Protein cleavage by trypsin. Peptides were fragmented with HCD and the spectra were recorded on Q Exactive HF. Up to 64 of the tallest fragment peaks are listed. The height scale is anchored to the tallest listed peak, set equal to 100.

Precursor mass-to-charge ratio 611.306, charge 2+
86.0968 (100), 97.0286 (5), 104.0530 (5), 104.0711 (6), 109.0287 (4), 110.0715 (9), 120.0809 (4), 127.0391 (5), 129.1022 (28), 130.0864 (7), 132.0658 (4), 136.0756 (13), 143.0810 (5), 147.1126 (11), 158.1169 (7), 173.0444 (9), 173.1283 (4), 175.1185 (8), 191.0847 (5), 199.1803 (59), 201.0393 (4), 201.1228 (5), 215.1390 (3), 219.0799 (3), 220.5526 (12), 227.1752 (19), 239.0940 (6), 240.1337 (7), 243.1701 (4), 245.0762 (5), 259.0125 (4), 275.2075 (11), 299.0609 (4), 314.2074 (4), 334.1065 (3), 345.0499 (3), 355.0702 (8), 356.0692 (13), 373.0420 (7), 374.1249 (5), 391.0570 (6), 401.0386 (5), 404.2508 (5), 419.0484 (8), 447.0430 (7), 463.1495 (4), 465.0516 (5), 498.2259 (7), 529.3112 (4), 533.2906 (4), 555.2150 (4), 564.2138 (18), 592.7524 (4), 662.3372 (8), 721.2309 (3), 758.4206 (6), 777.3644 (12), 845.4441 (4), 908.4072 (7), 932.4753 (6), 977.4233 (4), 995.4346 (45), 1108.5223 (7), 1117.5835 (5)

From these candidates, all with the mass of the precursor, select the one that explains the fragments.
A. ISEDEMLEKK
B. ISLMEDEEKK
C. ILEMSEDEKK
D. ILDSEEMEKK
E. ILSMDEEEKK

Candidate E.

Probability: 99%
Annotated peaks:
immonium L/I 86.0968
immonium M 104.0530
y1-H2O 129.1022
y1-NH3 130.0864
y1 147.1126
int LS-CO 173.1283
int SM-CO 191.0847
a2 199.1803
int LS 201.1228
int SM 219.0799
b2 227.1752
int DE 245.0762
y2 275.2075
b3 314.2074
int SMD 334.1065
y3 404.2508
int SMDE 463.1495
y8^2+ 498.2259
y4 533.2906
y5 662.3372
y6 777.3644
y7 908.4072
y8-H2O 977.4233
y8 995.4346
y9 1108.5223